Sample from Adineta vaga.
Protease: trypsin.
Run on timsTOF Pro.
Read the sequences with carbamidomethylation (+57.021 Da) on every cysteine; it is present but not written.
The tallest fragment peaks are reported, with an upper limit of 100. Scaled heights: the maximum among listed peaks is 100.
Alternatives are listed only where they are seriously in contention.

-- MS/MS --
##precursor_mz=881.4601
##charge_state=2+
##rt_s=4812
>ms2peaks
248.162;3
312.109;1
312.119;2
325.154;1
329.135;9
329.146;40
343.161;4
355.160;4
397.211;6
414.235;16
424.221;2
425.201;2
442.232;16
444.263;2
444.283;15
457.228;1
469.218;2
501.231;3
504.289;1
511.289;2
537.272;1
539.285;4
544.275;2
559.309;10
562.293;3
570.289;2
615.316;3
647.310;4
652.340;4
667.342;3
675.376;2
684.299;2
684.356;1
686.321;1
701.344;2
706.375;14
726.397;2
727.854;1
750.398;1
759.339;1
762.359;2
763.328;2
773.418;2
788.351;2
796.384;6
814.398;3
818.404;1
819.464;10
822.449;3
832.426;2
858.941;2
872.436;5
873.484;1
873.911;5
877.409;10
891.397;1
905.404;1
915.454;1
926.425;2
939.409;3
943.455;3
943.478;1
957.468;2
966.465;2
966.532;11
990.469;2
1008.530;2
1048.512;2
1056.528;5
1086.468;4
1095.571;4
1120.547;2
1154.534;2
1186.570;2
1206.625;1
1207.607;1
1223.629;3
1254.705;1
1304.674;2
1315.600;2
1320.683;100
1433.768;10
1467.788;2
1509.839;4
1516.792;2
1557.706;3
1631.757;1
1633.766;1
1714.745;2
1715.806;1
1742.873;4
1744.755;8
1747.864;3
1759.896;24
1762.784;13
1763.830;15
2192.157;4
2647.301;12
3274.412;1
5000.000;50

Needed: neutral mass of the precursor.
1760.906 Da, which is the difference m/z − 1.00728 multiplied by 2.

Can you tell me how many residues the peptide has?
It has 15 residues.

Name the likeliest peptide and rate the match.
- VNDLPQEFLFDPVTK (secure)

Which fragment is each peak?
- 248.162: y2
- 312.119: b3-NH3
- 329.146: b3
- 343.161: int(NDL)
- 355.160: int(PQE)
- 414.235: a4
- 424.221: b4-H2O
- 425.201: b4-NH3
- 442.232: b4
- 444.283: y4
- 511.289: a5
- 537.272: int(EFLF)
- 539.285: b5
- 559.309: y5
- 615.316: int(PQEFL)
- 652.340: y11-NH3++
- 667.342: b6
- 706.375: y6
- 796.384: b7
- 819.464: y7
- 915.454: a8
- 926.425: b8-NH3
- 943.455: b8
- 966.532: y8
- 1056.528: b9
- 1095.571: y9
- 1186.570: b10-NH3
- 1223.629: y10
- 1320.683: y11
- 1433.768: y12